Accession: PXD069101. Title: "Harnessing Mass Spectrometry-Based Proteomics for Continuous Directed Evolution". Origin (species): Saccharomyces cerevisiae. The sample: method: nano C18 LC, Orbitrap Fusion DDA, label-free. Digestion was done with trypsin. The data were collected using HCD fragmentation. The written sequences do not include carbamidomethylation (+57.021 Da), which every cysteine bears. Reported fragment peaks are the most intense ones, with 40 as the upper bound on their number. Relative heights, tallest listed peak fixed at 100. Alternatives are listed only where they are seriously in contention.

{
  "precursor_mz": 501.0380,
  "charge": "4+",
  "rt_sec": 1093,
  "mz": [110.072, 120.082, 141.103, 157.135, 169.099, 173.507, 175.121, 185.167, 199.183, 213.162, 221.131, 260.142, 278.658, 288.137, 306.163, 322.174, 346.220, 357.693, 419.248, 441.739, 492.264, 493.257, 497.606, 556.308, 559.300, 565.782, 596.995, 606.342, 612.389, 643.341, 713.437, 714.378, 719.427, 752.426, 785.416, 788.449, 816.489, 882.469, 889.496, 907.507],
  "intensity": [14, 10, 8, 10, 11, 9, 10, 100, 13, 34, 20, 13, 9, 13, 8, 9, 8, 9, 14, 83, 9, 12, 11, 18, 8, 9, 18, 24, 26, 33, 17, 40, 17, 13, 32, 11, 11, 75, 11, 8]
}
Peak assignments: Imm-H = 110.072 | internal PA-CO = 141.103 | internal PA = 169.099 | y1 = 175.121 | a2 = 185.167 | b2 = 213.162 | y4 2+ = 278.658 | y2 = 306.163 | y5 2+ = 322.174 | y6 2+ = 357.693 | y3 = 419.248 | y8 2+ = 441.739 | y9 2+ = 492.264 | y14 3+ = 497.606 | y4 = 556.308 | y16 3+ = 559.300 | y17 3+ = 596.995 | y5 = 643.341 | y6 = 714.378 | y7 = 785.416 | y8 = 882.469
Suggested sequence: LVIGQHGLLSTPAASHIMR [99%]
PTMs: none
Chemical formula: C88H149N27O24S
Monoisotopic mass: 2000.0989 Da
Precursor mass error: +11.9 ppm
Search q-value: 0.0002
Organism: Saccharomyces cerevisiae
Observed mass: 2000.123 Da